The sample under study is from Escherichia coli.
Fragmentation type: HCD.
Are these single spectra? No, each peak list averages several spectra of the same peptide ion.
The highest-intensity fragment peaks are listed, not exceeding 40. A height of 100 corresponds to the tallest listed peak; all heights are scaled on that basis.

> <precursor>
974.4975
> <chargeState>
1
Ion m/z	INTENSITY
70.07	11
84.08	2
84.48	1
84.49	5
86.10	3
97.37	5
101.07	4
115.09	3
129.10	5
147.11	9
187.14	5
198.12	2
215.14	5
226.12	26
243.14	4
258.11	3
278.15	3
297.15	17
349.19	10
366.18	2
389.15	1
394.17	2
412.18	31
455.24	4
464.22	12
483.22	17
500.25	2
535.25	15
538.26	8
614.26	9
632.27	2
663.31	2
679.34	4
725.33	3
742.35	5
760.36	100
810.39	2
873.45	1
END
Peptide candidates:
- TIPQADAMK, 0.99
PTMs: none
Chemical formula: C41H71N11O14S
Bond coverage: 8 of 8
Order not shown by the fragments: none
What each peak is:
147.11,y1
278.15,y2
349.19,y3
464.22,y4
535.25,y5
663.31,y6
760.36,y7
873.45,y8
215.14,b2
129.10,y1-H2O
742.35,y7-H2O
679.34,b7-H2O
810.39,b8-H2O
187.14,a2
198.12,int. PQ-CO
226.12,int. PQ
258.11,int. ADA
297.15,int. PQA
389.15,int. ADAM
412.18,int. PQAD
483.22,int. PQADA
614.26,int. PQADAM
70.07,imm(P)
84.08,imm(K-NH3)
86.10,imm(L/I)
101.07,imm(Q)